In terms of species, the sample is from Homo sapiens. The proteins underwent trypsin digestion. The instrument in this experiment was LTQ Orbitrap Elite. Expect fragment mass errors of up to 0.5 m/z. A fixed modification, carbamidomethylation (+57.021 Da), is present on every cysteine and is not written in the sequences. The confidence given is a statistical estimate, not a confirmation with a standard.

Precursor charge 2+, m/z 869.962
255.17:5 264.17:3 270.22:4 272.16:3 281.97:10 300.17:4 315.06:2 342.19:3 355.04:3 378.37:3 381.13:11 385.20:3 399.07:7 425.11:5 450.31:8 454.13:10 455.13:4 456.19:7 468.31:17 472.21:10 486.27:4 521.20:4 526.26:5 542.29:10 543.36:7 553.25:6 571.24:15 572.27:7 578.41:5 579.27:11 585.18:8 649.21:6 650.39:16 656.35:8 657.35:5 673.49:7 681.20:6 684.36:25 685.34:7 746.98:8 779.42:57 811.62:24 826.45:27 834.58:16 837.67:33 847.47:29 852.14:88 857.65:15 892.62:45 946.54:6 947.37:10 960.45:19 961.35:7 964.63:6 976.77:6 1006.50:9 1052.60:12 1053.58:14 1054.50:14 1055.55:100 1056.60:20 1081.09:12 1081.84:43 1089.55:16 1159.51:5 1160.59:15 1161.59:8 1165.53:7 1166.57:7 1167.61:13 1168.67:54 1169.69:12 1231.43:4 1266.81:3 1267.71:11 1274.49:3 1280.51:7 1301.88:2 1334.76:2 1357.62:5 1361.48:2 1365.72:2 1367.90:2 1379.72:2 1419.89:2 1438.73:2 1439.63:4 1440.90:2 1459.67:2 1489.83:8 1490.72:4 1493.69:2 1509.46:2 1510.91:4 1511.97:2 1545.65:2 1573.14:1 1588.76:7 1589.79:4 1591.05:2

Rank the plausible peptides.
VEAGDVIYIEANSGAVK[Label:2H(4)]
Certainty: high, 99%

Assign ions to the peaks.
  378.37 y4
  579.27 y6
  650.39 y7
  779.42 y8
  892.62 y9
  1055.55 y10
  1168.67 y11
  1267.71 y12
  1510.91 y15
  300.17 b3
  472.21 b5
  571.24 b6
  684.36 b7
  847.47 b8
  960.45 b9
  1089.55 b10
  1160.59 b11
  1274.49 b12
  1489.83 b15
  1588.76 b16
  1365.72 y13-NH3
  1493.69 y15-NH3
  811.62 y16-H2O^2
  454.13 b5-H2O
  553.25 b6-H2O
  272.16 a3
  656.35 a7
  572.27 b6 isotope
  685.34 b7 isotope
  961.35 b9 isotope
  1056.60 y10 isotope
  1161.59 b11 isotope
  1169.69 y11 isotope
  1490.72 b15 isotope
  1511.97 y15 isotope
  1589.79 b16 isotope

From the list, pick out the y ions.
y4, y6, y7, y8, y9, y10, y11, y12 and y15.

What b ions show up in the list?
b3, b5, b6, b7, b8, b9, b10, b11, b12, b15 and b16.

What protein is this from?
RuvB-like 1 (RUVBL1, Q9Y265), residues 185 to 201.

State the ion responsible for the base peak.
The peak at m/z 1055.55 is assigned to y10, which represents the last 10 residues (YIEANSGAVK), charge 1+.